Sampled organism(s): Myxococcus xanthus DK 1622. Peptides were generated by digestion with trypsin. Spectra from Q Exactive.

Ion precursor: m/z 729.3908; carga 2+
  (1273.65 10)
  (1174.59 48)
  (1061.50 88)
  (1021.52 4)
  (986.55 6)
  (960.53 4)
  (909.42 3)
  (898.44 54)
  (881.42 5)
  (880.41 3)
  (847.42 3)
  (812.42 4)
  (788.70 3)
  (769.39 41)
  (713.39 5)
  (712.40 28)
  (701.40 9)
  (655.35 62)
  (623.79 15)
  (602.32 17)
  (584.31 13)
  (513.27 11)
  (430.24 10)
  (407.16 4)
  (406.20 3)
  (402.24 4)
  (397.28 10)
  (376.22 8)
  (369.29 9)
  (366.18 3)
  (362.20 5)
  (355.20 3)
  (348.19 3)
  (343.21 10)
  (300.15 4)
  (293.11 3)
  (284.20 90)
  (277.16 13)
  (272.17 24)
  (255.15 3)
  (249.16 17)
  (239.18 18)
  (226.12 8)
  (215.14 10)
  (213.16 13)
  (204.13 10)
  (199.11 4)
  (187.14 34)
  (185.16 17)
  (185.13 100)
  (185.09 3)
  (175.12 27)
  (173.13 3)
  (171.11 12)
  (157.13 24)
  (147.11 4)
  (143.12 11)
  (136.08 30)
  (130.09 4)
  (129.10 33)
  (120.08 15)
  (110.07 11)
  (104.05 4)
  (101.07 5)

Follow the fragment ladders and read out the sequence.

A precursor at m/z 729.3908 with charge 2+ means a neutral mass of 1456.767 Da.

y series, reading in from the C-terminus, initial value water plus a proton (19.018):
y1 175.12: +156.10 = R
y2 272.17: +97.05 = P
y3 343.21: +71.04 = A
y4 430.24: +87.03 = S
y6 655.35: +225.11 = a gap (could be P + Q, in either order)
y7 769.39: +114.04 = N
y8 898.44: +129.05 = E
y9 1061.50: +163.06 = Y
y10 1174.59: +113.09 = L/I
y11 1273.65: +99.06 = V
From the last y ion up to MH+: 184.12 = a gap (could be A + L/I, in either order)

In the b series, reading runs from the N-terminus and begins at a proton (1.007):
b2 185.13: +184.12 = a gap (could be A + L/I, in either order)
b3 284.20: +99.07 = V
b4 397.28: +113.08 = L/I

Partial sequence: {184.12}VLYEN{225.11}SAPR. L is written for L/I.

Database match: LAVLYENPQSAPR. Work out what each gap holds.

184.12: LA, 184.121 by calculation
225.11: PQ, 225.111 by calculation
Total: 1456.767 Da calculated, 1456.767 Da from the precursor.

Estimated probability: 99%
What each peak is:
175.12 y(1) +R
272.17 y(2) +P
343.21 y(3) +A
430.24 y(4) +S
655.35 y(6) +PQ
769.39 y(7) +N
898.44 y(8) +E
1061.50 y(9) +Y
1174.59 y(10) +L
1273.65 y(11) +V
185.13 b(2) +LA
284.20 b(3) +V
397.28 b(4) +L
255.15 y(2)-17
881.42 y(8)-17
157.13 a(2)
369.29 a(4)
143.12 internal AV-28
171.11 internal AV
185.16 internal VL-28
213.16 internal VL
226.12 internal PQ
249.16 internal LY-28
277.16 internal LY
293.11 internal YE
376.22 internal VLY
406.20 internal LYE
407.16 internal YEN
101.07 Q immonium
136.08 Y immonium